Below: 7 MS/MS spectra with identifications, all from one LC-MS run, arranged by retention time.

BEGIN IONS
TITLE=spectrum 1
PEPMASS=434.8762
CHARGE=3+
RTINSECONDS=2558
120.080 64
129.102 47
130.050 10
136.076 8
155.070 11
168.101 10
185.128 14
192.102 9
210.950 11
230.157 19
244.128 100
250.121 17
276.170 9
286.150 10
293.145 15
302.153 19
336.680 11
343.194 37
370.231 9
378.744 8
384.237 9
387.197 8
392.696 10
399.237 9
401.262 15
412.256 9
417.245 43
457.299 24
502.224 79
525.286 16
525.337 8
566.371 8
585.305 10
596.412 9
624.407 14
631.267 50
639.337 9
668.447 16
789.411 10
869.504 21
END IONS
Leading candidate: RETDEFFKKC
Confidence: high, 99%
Intensity explained: 31%
Fragment annotation: y2 (250.12) | y4 (525.29) | y5++ (336.68) | b2 (286.15) | b3 (387.20) | b4 (502.22) | b5 (631.27) | imm(F) (120.08)

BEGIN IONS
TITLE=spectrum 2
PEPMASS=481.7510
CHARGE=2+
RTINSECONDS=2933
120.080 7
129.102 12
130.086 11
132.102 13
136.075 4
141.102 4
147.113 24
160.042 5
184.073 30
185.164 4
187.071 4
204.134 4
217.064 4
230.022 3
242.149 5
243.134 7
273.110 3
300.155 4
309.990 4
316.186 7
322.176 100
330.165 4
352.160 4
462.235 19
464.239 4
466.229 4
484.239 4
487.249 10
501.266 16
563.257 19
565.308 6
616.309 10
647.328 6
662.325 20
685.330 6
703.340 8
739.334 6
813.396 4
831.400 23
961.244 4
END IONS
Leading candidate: KDFAPGSQL
Confidence: high, 98%
Intensity explained: 29%
Fragment annotation: y1 (132.10) | y5 (501.27) | b4 (462.24) | b6 (616.31) | b7 (703.34) | b8 (831.40) | y2-H2O (242.15) | y2-NH3 (243.13) | y3-NH3 (330.17) | y5-NH3 (484.24) | b7-H2O (685.33) | b8-H2O (813.40) | imm(F) (120.08)

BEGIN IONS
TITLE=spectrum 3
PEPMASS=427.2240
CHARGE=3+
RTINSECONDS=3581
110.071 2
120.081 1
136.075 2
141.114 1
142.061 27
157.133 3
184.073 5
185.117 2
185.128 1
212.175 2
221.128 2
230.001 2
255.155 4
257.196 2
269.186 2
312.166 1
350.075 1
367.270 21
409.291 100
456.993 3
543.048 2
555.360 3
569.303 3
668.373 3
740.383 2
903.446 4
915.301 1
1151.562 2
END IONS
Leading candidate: KTFYWREHL
Confidence: fairly high, 90%
Intensity explained: 6%
Fragment annotation: y5 (740.38) | y6 (903.45) | y8 (1151.56) | imm(H) (110.07) | imm(F) (120.08) | imm(Y) (136.08)

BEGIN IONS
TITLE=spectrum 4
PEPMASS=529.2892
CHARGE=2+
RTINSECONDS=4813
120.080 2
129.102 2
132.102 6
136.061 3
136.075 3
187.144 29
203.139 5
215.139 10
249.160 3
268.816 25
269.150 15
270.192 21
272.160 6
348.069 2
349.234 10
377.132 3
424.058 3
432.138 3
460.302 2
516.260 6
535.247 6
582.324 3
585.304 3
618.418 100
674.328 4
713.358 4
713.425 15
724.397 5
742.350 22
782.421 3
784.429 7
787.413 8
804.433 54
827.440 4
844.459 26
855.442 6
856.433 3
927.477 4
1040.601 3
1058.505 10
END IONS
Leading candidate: RIMDPEIAL
Confidence: fairly high, 90%
Intensity explained: 16%
Fragment annotation: y1 (132.10) | y2 (203.14) | b2 (270.19) | b4 (516.26) | b6 (742.35) | b7 (855.44) | a7 (827.44)

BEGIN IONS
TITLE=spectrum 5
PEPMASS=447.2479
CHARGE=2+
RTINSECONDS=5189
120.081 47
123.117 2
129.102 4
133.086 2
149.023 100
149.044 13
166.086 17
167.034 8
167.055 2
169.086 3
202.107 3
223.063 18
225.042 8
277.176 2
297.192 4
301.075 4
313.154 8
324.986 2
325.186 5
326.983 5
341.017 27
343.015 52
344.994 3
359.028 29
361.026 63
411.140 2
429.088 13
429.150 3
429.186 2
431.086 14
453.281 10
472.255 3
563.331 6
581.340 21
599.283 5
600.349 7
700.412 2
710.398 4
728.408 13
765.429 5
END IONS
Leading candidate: GAKGPGLFF
Confidence: fairly high, 90%
Intensity explained: 24%
Fragment annotation: y1 (166.09) | y2 (313.15) | y7 (765.43) | b7 (581.34) | b8 (728.41) | b7-H2O (563.33) | b8-H2O (710.40) | a8 (700.41) | internal GPGL (325.19) | imm(F) (120.08)

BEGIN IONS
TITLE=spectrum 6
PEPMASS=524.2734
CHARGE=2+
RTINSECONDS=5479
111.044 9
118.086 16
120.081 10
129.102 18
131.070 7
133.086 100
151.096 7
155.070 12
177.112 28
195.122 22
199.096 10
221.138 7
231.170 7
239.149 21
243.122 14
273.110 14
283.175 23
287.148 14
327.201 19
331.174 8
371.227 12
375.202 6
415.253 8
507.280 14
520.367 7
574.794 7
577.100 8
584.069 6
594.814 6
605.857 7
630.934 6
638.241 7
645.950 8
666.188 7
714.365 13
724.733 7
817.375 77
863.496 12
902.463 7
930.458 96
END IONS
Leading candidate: KLDELDCLV
Confidence: fairly high, 90%
Intensity explained: 31%
Fragment annotation: y1 (118.09) | y2 (231.17) | b6 (714.37) | b7 (817.38) | b8 (930.46) | a8 (902.46)

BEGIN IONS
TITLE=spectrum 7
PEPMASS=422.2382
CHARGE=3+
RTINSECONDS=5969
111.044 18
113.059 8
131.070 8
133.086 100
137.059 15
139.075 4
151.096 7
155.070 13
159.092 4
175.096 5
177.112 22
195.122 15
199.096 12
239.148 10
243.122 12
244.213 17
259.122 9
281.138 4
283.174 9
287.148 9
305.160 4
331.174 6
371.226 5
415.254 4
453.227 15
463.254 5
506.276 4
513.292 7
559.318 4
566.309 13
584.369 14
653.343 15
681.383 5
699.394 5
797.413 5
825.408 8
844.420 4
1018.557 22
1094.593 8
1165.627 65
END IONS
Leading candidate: VARVWSLMRF
Confidence: high, 99%
Intensity explained: 28%
Fragment annotation: y3 (453.23) | y4 (566.31) | y5 (653.34) | y8 (1094.59) | y9 (1165.63) | b6 (699.39) | y2-NH3 (305.16) | b6-H2O (681.38) | b8-H2O++ (463.25) | internal ARVW (513.29) | imm(W) (159.09)

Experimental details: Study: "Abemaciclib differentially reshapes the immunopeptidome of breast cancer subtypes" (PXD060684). Species of origin: Homo sapiens. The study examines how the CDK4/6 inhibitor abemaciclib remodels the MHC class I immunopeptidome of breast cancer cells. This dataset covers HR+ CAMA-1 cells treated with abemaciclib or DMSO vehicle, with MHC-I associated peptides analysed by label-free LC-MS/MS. Sample details: strain: CAMA-1; material: cell line; health: breast adenocarcinoma (HR+); treatment: abemaciclib. No protease was used to prepare these peptides. Measured on LTQ FT.